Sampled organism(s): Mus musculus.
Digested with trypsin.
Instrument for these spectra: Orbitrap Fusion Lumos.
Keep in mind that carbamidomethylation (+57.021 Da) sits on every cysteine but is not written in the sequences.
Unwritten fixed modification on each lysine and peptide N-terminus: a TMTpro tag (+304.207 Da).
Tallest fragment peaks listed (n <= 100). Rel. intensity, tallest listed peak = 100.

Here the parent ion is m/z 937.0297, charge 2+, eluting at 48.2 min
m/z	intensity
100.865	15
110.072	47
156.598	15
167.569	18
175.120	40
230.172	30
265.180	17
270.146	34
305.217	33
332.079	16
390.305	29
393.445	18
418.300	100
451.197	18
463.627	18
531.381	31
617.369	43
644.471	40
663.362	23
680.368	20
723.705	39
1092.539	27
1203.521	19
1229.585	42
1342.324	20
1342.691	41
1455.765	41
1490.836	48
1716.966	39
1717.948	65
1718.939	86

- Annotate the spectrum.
  175.120 y1
617.369 y5
1092.539 y9
1229.585 y10
1342.691 y11
1455.765 y12
418.300 b1
531.381 b2
644.471 b3
663.362 b9-18^2
390.305 a1
110.072 imm H
305.217 tag ion

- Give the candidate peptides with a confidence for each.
  IILHNTMESLLER - 90%

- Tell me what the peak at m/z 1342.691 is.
  The peak at m/z 1342.691 comes from y11, that is, the last 11 residues (LHNTMESLLER), charge 1+.

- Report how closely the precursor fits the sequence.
  Since the calculated m/z is 937.0305, the error works out to -0.8 ppm.